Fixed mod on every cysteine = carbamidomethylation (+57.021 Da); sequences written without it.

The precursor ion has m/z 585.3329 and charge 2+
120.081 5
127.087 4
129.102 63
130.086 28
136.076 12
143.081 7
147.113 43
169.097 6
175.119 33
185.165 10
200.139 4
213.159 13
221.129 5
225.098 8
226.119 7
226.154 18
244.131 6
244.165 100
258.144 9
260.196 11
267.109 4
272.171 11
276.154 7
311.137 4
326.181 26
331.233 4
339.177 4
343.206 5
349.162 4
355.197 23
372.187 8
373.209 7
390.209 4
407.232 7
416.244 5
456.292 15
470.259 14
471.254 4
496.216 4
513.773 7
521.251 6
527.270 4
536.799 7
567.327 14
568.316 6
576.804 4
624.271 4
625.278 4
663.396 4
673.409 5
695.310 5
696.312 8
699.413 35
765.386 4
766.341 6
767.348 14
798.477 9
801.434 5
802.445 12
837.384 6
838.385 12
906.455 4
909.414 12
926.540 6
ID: DKQVPLKADR - 0.95
Molecular formula: C50H88N16O16
Calculated monoisotopic mass: 1168.6564 Da
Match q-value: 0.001
Species: Mus musculus
Order not fixed by the main ion series: D1-K2, L6-D9
Peaks accounted for:
120.081 5 ?
127.087 4 ?
129.102 63 ?
130.086 28 ?
136.076 12 ?
143.081 7 ?
147.113 43 ?
169.097 6 ?
175.119 33 y1
185.165 10 ?
200.139 4 ?
213.159 13 ?
221.129 5 ?
225.098 8 ?
226.119 7 b2-H2O
226.154 18 ?
244.131 6 b2
244.165 100 ?
258.144 9 ?
260.196 11 ?
267.109 4 ?
272.171 11 ?
276.154 7 ?
311.137 4 ?
326.181 26 ?
331.233 4 ?
339.177 4 ?
343.206 5 ?
349.162 4 ?
355.197 23 ?
372.187 8 b3
373.209 7 ?
390.209 4 ?
407.232 7 ?
416.244 5 ?
456.292 15 ?
470.259 14 ?
471.254 4 b4
496.216 4 ?
513.773 7 ?
521.251 6 ?
527.270 4 ?
536.799 7 ?
567.327 14 ?
568.316 6 b5
576.804 4 ?
624.271 4 ?
625.278 4 ?
663.396 4 ?
673.409 5 ?
695.310 5 ?
696.312 8 ?
699.413 35 y6
765.386 4 ?
766.341 6 ?
767.348 14 ?
798.477 9 y7
801.434 5 ?
802.445 12 ?
837.384 6 ?
838.385 12 ?
906.455 4 ?
909.414 12 ?
926.540 6 y8

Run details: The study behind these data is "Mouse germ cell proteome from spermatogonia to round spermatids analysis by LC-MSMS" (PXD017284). The sample is from Mus musculus. The sample: material: male germ cells; time: round spermatids; fraction: fraction 1. Protease used: trypsin. Peptides were fragmented with HCD and the spectra were recorded on Q Exactive HF.